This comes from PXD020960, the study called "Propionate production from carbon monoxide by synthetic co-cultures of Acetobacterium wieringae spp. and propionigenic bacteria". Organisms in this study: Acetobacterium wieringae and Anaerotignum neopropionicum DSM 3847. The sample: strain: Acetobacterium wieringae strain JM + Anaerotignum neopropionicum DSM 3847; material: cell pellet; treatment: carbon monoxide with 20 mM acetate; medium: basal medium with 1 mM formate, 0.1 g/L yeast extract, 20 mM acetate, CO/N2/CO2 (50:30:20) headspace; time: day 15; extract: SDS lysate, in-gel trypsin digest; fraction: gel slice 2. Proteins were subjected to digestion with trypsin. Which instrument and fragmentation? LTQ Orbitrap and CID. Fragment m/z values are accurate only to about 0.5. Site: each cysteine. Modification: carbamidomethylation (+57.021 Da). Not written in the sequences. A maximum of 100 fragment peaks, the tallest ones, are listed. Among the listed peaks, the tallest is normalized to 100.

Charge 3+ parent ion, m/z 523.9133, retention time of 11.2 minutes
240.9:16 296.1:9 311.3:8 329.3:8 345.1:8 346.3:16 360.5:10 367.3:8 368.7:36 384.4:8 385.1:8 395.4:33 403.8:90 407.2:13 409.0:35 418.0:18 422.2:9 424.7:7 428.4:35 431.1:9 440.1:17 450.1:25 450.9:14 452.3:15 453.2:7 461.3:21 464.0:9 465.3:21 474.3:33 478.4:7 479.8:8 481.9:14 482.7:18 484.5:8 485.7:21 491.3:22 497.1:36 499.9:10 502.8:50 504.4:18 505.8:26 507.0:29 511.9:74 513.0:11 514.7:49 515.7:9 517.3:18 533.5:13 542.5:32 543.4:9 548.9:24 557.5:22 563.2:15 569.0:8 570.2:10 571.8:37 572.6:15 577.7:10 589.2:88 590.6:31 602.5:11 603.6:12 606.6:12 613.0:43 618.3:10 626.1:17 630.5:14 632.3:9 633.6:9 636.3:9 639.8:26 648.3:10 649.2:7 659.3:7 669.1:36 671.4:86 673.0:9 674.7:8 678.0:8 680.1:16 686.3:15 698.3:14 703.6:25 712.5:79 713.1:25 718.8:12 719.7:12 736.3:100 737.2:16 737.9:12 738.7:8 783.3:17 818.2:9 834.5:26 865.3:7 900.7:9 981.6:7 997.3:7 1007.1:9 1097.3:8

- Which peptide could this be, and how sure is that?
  {"AKEVNEYM[+15.9949]DQAQK": "99%"}

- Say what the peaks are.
  y3: 346.3
y4: 474.3
y5: 589.2
y6: 736.3
y6^2+: 368.7
y8^2+: 514.7
y9^2+: 571.8
b4: 428.4
b5: 542.5
b6: 671.4
b7: 834.5
b7^2+: 418.0
b8: 981.6
b8^2+: 491.3
b9^2+: 548.9
b10^2+: 613.0
b11^2+: 648.3
b12^2+: 712.5
b3-H2O: 311.3
b5 13C: 543.4
y6 13C: 737.2

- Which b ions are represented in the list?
  b4, b5, b6, b7, b8, b9, b10, b11 and b12.

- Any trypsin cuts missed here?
  Uncut after K2; total 1.